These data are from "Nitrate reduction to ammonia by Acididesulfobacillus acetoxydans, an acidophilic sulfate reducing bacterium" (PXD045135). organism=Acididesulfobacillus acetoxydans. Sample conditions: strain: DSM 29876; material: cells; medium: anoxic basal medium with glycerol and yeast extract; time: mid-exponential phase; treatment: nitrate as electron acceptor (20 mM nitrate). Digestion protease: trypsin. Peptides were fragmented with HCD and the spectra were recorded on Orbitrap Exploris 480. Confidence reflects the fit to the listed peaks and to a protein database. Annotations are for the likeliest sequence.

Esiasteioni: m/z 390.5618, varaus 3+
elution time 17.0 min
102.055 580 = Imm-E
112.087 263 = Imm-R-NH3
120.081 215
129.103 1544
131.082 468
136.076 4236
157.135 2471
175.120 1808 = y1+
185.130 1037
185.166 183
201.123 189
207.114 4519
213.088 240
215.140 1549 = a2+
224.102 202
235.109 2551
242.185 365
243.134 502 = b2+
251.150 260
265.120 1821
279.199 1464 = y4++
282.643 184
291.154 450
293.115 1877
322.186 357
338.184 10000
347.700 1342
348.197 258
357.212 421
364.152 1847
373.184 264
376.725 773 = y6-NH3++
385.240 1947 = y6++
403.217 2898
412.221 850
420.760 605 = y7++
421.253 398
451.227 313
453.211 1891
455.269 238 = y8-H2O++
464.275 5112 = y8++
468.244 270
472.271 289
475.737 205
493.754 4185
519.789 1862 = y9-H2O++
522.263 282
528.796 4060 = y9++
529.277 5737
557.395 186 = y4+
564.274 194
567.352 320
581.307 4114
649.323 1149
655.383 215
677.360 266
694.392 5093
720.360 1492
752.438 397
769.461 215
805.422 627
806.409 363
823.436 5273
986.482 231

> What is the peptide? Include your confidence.
IESAPDLLRR
How sure: near certain
Probably co-isolated: LAYEIKDYR, charge 3, m/z 390.88; its peaks: 185.130 -> b2+ | 338.184 -> y2+ | 348.197 -> b3+ | 453.211 -> y3+ | 581.307 -> y4+ | 694.392 -> y5+ | 823.436 -> y6+